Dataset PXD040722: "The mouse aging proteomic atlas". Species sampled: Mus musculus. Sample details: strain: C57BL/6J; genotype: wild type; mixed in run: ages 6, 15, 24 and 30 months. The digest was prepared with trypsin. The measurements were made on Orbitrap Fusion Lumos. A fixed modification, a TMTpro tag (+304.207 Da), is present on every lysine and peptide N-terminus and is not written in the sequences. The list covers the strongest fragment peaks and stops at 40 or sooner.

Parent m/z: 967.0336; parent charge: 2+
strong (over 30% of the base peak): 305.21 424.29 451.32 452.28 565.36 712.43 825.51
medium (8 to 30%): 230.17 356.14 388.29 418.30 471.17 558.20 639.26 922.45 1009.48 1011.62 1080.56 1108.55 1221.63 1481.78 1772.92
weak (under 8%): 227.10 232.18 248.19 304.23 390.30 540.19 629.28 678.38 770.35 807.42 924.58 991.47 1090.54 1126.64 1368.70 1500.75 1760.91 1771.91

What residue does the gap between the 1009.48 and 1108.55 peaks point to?
The spacing comes out at 99.07. That corresponds to valine (V), residue mass 99.07.

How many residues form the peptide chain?
11 amino acid residues.

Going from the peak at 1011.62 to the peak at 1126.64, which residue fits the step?
That is a gap of 115.02, so it matches aspartate (D) (residue mass 115.03).

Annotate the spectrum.
* 451.32 = y1 +K
* 565.36 = y2 +N
* 712.43 = y3 +F
* 825.51 = y4 +L
* 924.58 = y5 +V
* 1011.62 = y6 +S
* 1126.64 = y7 +D
* 1481.78 = y10 +PEE
* 452.28 = b1 +F
* 678.38 = b3 +PE
* 807.42 = b4 +E
* 922.45 = b5 +D
* 1009.48 = b6 +S
* 1108.55 = b7 +V
* 1221.63 = b8 +L
* 1368.70 = b9 +F
* 991.47 = b6-H2O
* 1090.54 = b7-H2O
* 424.29 = a1
* 1080.56 = a7
* 227.10 = internal-PE
* 356.14 = internal-PEE
* 471.17 = internal-PEED
* 558.20 = internal-PEEDS
* 305.21 = intact tag

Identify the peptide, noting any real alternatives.
FPEEDSVLFNK (99%)

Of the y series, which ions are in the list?
y1, y2, y3, y4, y5, y6, y7 and y10.

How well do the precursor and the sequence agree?
With a calculated m/z of 967.0318, the error comes to +1.9 ppm.

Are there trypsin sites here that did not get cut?
Missed cleavages: none.

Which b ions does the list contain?
b1, b3, b4, b5, b6, b7, b8 and b9.